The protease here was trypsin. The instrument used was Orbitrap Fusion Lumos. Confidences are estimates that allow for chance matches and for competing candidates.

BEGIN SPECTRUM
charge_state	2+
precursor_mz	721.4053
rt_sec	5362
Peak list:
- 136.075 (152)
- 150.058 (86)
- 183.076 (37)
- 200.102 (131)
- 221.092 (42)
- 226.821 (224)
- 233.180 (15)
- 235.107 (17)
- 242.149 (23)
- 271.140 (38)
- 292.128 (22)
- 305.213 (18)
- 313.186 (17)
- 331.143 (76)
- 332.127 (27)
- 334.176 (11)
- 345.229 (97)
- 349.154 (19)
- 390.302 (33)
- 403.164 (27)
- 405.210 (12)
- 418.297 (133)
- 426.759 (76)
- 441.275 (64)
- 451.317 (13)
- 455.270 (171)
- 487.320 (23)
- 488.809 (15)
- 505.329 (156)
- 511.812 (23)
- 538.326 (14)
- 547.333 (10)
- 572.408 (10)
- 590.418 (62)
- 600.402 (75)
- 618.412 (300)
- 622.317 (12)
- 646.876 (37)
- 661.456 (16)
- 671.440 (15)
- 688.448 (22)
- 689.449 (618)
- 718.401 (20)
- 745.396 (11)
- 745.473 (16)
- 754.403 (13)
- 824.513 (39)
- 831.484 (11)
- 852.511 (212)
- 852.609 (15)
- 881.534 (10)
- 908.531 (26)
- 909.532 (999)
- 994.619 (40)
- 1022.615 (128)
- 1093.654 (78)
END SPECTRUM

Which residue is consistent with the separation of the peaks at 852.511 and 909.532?
A residue mass of 57.021, that of glycine (G), matches the observed gap of 57.021.

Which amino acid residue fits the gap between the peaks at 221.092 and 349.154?
Gap: 128.062 | Match: glutamine (Q) | Residue mass: 128.059

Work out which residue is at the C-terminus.
Methionine, i.e. M.

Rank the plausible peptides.
[+304.2071]-LSIAYGIAQAM (0.99)

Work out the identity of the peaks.
150.058 = y1, 221.092 = y2, 349.154 = y3, 418.297 = b1, 505.329 = b2, 618.412 = b3, 689.449 = b4, 852.511 = b5, 909.532 = b6, 1022.615 = b7, 1093.654 = b8, 331.143 = y3-18, 332.127 = y3-17, 403.164 = y4-17, 487.320 = b2-18, 600.402 = b3-18, 671.440 = b4-18, 390.302 = a1, 590.418 = a3, 661.456 = a4, 824.513 = a5, 881.534 = a6, 994.619 = a7, 200.102 = int AQ, 235.107 = int AY, 242.149 = int GIA, 271.140 = int AQA, 292.128 = int AYG, 313.186 = int IAQ, 334.176 = int YGI, 405.210 = int IAYG, 136.075 = Y immonium, 305.213 = intact tag